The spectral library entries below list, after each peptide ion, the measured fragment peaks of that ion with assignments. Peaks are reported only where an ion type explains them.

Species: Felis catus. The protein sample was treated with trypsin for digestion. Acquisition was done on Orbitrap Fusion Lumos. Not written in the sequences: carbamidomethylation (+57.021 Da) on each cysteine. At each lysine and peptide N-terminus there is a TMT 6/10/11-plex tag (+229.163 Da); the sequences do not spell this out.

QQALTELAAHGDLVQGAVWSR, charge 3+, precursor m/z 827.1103
102.0549 83 Imm-E
110.0711 667 Imm-H
159.0916 129 Imm-W
175.1191 181 y1
181.1086 94 internal AH-CO
195.0870 124 internal HG
209.1033 125 internal AH
215.1390 66 internal LT
230.1701 360 intact tag
262.1513 64 y2
310.1146 136 internal HGD
358.2284 164 b1
381.1524 75 internal AHGD
448.2325 79 y3
486.2881 161 b2
529.3250 62 a3
557.3240 333 b3
662.8412 302 y12 2+
670.4083 402 b4
675.3589 265 y6
732.8865 620 b12 2+
753.4422 172 b5-H2O
771.4585 257 b5
786.3844 135 y7-NH3
789.4276 169 b13 2+
803.4179 439 y7
882.4869 122 b6-H2O
900.4986 832 b6
902.4851 333 y8
967.0170 131 b17 2+
1013.5801 332 b7
1015.5685 451 y9
1084.6185 549 b8
1130.5973 241 y10
1144.5870 71 b20-NH3 2+
1155.6575 506 b9
1187.6158 999 y11
1324.6747 254 y12
1395.7117 127 y13
1466.7467 85 y14
1809.9218 72 y17
P(correct): 0.99

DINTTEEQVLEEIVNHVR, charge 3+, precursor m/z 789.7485
101.0707 98 Imm-Q
102.0548 180 Imm-E
110.0710 176 Imm-H
175.1189 178 y1
230.1698 417 intact tag
240.0981 149 internal EQ-H2O
241.0813 118 internal EE-H2O
243.1341 74 internal LE
258.1086 150 internal EQ
259.0924 125 internal EE
345.1967 121 b1
411.2460 91 y3
430.2861 94 a2
458.2800 75 b2
508.2613 105 y4-NH3
525.2889 219 y4
572.3239 218 b3
624.3569 300 y5
655.3597 86 b4-H2O
673.3722 369 b4
737.4423 391 y6
756.4095 237 b5-H2O
774.4208 351 b5
866.4849 491 y7
903.4612 739 b6
977.5134 115 y8-H2O
978.4977 91 y8-NH3
995.5262 930 y8
1032.5037 487 b7
1108.6112 999 y9
1132.5619 79 a8
1160.5646 526 b8
1207.6805 251 y10
1259.6302 173 b9
P(correct): 0.99

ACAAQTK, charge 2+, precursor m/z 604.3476
230.1694 999 intact tag
273.2118 168 a1
301.2062 180 b1
376.2743 445 y1
461.2359 190 b2
477.3224 250 y2
532.2757 157 b3
595.8330 291 parent-NH3 2+
676.4198 297 y4
731.3680 352 b5
747.4538 162 y5
832.4102 238 b6
907.4797 402 y6
P(correct): 0.99

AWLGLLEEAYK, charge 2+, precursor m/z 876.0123
136.0755 271 Imm-Y
230.1703 999 intact tag
301.2070 250 b1
376.2759 510 y1
487.2867 373 b2
539.3376 190 y2
600.3701 331 b3
610.3774 234 y3
657.3911 301 b4
739.4213 169 y4
742.4810 134 a5
770.4801 199 b5
868.4619 228 y5
981.5462 193 y6
1012.6077 120 b7
1141.6570 175 b8
1151.6522 293 y8
1212.6771 163 b9
1264.7404 204 y9
1450.8046 133 y10
P(correct): 0.99